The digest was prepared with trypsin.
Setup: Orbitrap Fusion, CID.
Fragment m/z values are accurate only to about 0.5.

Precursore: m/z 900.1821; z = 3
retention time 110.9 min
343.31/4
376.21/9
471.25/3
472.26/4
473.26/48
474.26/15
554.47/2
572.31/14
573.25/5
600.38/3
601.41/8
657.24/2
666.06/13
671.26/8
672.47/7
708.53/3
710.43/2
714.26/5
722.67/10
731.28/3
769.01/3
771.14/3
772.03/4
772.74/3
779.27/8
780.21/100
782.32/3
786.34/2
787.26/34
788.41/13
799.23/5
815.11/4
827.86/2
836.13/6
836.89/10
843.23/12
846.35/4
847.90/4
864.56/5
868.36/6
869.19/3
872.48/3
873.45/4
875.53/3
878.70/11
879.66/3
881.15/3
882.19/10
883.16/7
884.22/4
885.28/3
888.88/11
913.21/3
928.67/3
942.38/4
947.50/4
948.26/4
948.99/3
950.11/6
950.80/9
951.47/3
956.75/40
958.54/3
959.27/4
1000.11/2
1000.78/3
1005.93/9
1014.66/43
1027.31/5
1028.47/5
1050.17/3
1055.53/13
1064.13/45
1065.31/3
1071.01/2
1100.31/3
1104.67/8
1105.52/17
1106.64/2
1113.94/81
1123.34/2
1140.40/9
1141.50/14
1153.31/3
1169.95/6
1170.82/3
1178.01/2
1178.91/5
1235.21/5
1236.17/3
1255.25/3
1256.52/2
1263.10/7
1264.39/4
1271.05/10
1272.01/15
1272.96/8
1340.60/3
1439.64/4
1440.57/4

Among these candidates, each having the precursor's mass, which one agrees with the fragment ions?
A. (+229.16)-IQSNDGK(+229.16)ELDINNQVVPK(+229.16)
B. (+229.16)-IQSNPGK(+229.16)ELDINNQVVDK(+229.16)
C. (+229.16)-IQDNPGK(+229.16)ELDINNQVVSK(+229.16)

Answer: A ((+229.16)-IQSNDGK(+229.16)ELDINNQVVPK(+229.16)). The matched b and y ions number 25 for A, 14 for B and 8 for C.

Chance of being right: 0.99
Marked peaks: y1 +K(+229.16) (376.21), y2 +P (473.26), y3 +V (572.31), y4 +V (671.26), y8 (1140.40), y13++ (956.75), y15++ +ND (1071.01), b2 +(+229.16)-IQ (471.25), b5 +SND (787.26), b8++ +GK(+229.16)E (666.06), b9++ +L (722.67), b10++ +D (780.21), b11++ +I (836.89), b13++ +NN (950.80), b14++ +Q (1014.66), b15++ +V (1064.13), b16++ +V (1113.94), b16-H2O++ (1104.67), b15-NH3++ or b15-H2O++ (1055.53), y16-H2O++ or b16-NH3++ (1105.52), y2 isotope (474.26), y3 isotope (573.25), b5 isotope (788.41)